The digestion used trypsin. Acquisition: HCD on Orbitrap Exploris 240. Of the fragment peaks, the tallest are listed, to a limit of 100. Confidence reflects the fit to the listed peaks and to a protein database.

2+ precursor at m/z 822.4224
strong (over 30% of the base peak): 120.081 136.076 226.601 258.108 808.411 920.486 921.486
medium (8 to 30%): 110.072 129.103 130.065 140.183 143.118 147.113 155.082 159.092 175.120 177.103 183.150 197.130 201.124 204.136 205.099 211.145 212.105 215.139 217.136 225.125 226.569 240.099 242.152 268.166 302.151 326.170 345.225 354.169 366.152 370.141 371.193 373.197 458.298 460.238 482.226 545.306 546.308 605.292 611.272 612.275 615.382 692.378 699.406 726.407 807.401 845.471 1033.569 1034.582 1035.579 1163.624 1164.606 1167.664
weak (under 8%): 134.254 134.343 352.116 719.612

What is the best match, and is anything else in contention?
#1 [Gln->pyro-Glu]-QLEQEILDFAEGLR (very high)

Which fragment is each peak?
[(175.12, "y1 +R"), (345.23, "y3 +GL"), (545.31, "y5 +AE"), (692.38, "y6 +F"), (807.40, "y7 +D"), (920.49, "y8 +L"), (1033.57, "y9 +I"), (225.13, "b2 +[Gln->pyro-Glu]-QL"), (354.17, "b3 +E"), (482.23, "b4 +Q"), (611.27, "b5 +E"), (197.13, "a2"), (326.17, "a3"), (240.10, "int AEG-18"), (258.11, "int AEG"), (371.19, "int LEQ"), (120.08, "imm. F")]